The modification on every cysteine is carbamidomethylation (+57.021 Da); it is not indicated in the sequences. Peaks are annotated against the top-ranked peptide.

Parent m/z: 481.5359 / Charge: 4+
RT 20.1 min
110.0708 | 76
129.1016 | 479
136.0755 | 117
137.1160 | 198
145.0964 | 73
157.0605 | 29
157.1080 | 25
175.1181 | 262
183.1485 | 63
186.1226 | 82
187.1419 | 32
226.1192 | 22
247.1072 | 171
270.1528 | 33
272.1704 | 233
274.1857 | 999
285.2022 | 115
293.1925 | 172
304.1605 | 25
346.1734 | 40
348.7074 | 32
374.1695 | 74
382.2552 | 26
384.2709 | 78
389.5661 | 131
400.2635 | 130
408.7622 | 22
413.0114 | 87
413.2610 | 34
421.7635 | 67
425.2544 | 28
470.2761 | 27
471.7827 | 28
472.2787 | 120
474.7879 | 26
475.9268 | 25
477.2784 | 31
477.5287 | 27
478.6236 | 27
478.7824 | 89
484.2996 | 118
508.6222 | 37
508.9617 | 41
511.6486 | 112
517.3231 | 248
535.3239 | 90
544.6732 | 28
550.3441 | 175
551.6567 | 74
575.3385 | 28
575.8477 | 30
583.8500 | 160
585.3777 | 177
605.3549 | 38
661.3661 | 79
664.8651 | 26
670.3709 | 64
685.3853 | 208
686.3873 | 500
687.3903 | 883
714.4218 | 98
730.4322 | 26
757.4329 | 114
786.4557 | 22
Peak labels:
y1 +R 175.12
y2 +P 272.17
y3 +K 400.26
y5 +GK 585.38
y5^2 293.19
y6 +E 714.42
y7^2 +K 421.76
y8^2 +N 478.78
y9^2 +L 535.32
y10^2 +P 583.85
y10^3 389.57
y12^3 +RK 484.30
y13^3 +V 517.32
y14^3 +V 550.34
y14^4 413.01
b3 +(-17.03)-QYV 374.17
b6 +VRK 757.43
b10^2 605.35
b13^3 +EGK 508.62
y1-H2O 157.11
y3-H2O 382.26
y6-H2O^2 348.71
y10-NH3^2 575.34
b11-NH3^2 661.37
a2 247.11
a3 346.17
parent-NH3^4 477.28
int VRK 384.27
immonium Y 136.08
y14^4 13C 413.26
parent-NH3^4 13C 477.53
b13^3 13C 508.96
Possible peptides:
- (-17.03)-QYVVRKPLNKEGKKPR - 99%
Mods: cyclisation to pyroglutamate on the N-terminus; Formula: C87H147N27O22; Monoisotopic mass: 1922.1214 Da; Bonds covered: 12 of 15; Source protein: Small ribosomal subunit protein eS6 (RPS6, P62753); Residues: 155-170; Species: Homo sapiens

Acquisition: Sample organism: Homo sapiens. Conditions of this sample: material: cell lysate; method: SILAC, Q Exactive; silac pair: MCF-10A vs MCF-7. Protein cleavage by trypsin. Fragmentation technique: HCD.